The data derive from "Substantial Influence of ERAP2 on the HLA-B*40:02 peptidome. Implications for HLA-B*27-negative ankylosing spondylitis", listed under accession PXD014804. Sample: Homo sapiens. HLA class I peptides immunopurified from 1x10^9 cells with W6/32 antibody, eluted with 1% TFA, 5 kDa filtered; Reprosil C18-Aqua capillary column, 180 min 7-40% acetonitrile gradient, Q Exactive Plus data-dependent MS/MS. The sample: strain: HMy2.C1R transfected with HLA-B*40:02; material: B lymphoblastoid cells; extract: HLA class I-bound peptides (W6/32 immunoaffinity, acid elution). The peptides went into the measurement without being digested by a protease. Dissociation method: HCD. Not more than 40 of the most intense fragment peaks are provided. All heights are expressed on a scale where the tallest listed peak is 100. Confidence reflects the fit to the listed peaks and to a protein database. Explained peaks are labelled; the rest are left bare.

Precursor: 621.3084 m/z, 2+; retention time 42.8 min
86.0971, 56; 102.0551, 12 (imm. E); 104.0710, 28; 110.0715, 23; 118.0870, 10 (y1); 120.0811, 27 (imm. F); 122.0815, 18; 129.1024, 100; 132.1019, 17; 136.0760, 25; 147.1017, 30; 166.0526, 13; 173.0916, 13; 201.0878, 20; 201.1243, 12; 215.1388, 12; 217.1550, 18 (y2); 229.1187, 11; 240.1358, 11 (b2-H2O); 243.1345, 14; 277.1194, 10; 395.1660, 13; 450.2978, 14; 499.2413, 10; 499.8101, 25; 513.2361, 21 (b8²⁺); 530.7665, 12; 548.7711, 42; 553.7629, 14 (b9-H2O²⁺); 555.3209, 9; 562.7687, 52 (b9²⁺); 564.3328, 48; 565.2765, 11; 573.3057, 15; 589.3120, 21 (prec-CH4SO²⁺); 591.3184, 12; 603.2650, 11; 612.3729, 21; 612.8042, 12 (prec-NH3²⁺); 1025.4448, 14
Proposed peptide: KEM(ox)EKSFEVV
Certainty: uncertain, 60%